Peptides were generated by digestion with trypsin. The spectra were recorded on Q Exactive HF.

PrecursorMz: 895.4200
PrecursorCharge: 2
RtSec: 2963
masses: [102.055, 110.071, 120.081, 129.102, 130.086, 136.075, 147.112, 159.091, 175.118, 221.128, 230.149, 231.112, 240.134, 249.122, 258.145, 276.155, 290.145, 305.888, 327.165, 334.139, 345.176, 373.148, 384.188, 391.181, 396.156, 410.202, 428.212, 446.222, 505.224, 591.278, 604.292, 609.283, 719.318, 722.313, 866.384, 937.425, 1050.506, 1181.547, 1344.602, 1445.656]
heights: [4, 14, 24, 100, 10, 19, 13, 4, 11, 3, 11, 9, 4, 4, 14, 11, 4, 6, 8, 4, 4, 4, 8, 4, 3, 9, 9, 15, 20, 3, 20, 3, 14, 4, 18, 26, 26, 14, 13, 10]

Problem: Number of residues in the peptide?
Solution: The peptide has 15 residues.

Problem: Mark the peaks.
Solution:
* 147.11 = y1
* 276.16 = y2
* 391.18 = y3
* 505.22 = y4
* 604.29 = y5
* 719.32 = y6
* 866.38 = y7
* 937.43 = y8
* 1050.51 = y9
* 1181.55 = y10
* 591.28 = y10(2+)
* 1344.60 = y11
* 1445.66 = y12
* 345.18 = b3
* 446.22 = b4
* 609.28 = b5
* 129.10 = y1-H2O
* 130.09 = y1-NH3
* 258.15 = y2-H2O
* 327.17 = b3-H2O
* 428.21 = b4-H2O
* 722.31 = b6-H2O
* 230.15 = internal TK
* 334.14 = internal AFD
* 396.16 = internal TYM
* 102.06 = imm E
* 120.08 = imm F
* 136.08 = imm Y

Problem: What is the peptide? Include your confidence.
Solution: DTKTYMLAFDVNDEK, 99%